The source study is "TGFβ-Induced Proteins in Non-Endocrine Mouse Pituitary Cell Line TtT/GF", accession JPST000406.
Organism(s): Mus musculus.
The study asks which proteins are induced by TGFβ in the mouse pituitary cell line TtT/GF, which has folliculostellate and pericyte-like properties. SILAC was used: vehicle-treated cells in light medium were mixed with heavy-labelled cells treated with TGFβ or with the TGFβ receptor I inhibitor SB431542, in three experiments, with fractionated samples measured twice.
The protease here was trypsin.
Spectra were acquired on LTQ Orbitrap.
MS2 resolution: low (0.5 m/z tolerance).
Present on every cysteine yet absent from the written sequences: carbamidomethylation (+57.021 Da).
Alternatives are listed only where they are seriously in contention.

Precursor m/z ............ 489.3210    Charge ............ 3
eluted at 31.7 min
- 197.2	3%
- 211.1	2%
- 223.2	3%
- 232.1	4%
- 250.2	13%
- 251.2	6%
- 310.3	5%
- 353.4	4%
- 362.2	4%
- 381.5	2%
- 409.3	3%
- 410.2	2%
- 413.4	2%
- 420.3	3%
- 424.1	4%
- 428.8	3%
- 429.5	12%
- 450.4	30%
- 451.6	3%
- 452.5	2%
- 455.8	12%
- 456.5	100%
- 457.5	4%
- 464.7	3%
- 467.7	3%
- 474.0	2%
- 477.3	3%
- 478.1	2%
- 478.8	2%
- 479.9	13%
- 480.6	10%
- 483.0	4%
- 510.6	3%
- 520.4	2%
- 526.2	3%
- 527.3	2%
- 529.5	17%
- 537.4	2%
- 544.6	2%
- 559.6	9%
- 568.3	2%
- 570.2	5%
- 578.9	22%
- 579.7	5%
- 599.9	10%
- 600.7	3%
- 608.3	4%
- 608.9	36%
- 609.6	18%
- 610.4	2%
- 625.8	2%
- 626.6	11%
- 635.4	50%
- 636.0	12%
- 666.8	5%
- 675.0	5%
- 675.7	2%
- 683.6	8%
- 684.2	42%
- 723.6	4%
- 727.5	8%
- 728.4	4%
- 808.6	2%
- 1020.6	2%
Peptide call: VPLVAEK[Label:13C(6)]PLK[Label:13C(6)]EPK[Label:13C(6)]
Confidence: near certain
Error: -0.1 ppm | Matched intensity: 60% | Bond coverage: 10 of 12 | Species: Mus musculus | Neutral mass: 1464.941 Da
Annotation: {"197.2": "b2+", "250.2": "y2+", "310.3": "b3+", "409.3": "b4+", "429.5": "y7++", "456.5": "y12+++", "477.3": "b9++", "480.6": "b5+", "529.5": "y9++", "578.9": "y10++", "599.9": "b11-H2O++", "608.9": "b11++", "626.6": "y5+", "635.4": "y11++", "684.2": "y12++", "723.6": "y6+"}